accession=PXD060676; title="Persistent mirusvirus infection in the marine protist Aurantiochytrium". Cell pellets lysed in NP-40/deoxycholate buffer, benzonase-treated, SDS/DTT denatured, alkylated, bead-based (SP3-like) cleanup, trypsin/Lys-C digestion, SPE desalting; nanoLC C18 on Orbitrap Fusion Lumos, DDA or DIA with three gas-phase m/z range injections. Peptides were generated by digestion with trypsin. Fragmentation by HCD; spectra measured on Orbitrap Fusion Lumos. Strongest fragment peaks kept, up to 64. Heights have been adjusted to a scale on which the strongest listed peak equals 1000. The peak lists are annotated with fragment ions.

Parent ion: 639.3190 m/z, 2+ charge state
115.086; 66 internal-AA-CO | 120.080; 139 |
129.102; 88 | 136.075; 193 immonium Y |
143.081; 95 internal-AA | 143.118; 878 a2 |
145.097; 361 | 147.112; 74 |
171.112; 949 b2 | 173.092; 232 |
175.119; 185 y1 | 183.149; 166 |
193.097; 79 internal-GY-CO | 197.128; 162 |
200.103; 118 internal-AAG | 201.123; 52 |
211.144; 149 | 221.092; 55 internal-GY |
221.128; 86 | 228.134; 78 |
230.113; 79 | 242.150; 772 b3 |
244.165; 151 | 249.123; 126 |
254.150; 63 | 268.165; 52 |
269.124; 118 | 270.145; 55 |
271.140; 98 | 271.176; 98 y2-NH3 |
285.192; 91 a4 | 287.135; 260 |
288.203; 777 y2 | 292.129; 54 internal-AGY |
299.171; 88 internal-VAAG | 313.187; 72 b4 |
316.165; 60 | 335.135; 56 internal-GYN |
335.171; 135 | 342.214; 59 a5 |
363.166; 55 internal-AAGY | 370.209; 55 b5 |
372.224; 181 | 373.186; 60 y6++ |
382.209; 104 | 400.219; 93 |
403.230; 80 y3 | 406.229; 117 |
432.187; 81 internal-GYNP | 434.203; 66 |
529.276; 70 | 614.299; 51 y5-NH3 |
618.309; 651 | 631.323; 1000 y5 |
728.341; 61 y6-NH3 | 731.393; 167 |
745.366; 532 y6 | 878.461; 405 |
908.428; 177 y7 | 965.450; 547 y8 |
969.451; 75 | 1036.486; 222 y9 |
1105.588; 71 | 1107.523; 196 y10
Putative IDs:
  AVAAGYNPMDLR (99%)
Modifications: none
Calculated mass: 1276.6234 Da
Precursor error: +0.0 ppm
Share of listed intensity explained: 62%
Bonds covered: 9 of 11
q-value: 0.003
Stretches of unproven order: A1-V2, P8-M9